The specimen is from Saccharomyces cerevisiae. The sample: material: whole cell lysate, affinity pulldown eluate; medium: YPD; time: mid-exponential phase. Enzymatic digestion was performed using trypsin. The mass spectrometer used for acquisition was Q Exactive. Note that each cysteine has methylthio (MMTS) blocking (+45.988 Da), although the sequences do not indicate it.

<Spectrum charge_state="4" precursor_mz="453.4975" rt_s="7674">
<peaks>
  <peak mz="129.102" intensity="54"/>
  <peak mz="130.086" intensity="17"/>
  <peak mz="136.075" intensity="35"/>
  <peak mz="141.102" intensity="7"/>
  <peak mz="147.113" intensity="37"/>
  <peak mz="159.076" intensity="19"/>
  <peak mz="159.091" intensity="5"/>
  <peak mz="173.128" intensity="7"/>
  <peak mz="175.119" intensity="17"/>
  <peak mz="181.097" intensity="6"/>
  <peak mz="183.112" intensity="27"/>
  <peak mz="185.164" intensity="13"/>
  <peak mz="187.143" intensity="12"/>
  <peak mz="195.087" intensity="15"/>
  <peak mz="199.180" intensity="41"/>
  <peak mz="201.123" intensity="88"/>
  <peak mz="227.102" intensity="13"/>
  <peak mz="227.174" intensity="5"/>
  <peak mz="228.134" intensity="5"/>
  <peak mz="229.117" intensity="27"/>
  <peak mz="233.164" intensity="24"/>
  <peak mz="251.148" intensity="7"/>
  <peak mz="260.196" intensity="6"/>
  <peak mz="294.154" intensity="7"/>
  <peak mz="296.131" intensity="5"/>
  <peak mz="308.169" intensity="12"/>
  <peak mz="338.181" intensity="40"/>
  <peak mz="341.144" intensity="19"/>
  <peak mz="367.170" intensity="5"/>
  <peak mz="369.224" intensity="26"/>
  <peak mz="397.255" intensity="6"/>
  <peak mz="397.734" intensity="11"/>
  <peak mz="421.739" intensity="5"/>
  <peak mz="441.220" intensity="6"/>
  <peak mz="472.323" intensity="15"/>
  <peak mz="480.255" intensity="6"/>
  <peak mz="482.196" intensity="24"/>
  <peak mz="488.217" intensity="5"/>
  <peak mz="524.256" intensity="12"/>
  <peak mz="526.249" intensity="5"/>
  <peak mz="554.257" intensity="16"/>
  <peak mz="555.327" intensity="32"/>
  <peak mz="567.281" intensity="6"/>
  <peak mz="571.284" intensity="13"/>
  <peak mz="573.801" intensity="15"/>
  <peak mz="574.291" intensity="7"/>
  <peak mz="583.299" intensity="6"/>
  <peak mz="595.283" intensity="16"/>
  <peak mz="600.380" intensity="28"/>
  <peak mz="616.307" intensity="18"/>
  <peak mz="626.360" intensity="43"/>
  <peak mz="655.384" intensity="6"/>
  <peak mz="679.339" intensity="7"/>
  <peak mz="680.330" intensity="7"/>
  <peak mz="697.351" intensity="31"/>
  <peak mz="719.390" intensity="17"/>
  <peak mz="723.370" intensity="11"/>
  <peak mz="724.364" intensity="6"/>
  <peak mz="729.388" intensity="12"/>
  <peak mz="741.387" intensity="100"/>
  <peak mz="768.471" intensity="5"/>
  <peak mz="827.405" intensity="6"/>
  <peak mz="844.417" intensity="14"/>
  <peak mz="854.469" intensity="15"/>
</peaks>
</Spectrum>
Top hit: DLKPENFLIDATGHIK
How sure: 0.99
Molecular formula: C82H131N21O25
Monoisotopic mass: 1809.9625 Da
Precursor mass error: -0.9 ppm
Bond coverage: 10 of 15
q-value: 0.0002
Protein match: Serine/threonine-protein kinase DBF20 (DBF20, P32328)
Position in protein: 292-307
Order not shown by the fragments: D1-L2, K3-N6, T12-G13
Fragment annotation: y1-H2O = 129.102; y1-NH3 = 130.086; y1 = 147.113; internal TG = 159.076; internal GH = 195.087; internal LI-CO = 199.180; a2 = 201.123; internal PE = 227.102; internal LI = 227.174; b2 = 229.117; internal HI = 251.148; y2 = 260.196; internal GHI = 308.169; internal PEN = 341.144; internal ATGH = 367.170; y3 = 397.255; y5 = 555.327; y6 = 626.360; b6-H2O = 679.339; b6-NH3 = 680.330; b6 = 697.351; y7-H2O = 723.370; y7-NH3 = 724.364; y7 = 741.387; b7 = 844.417; y8 = 854.469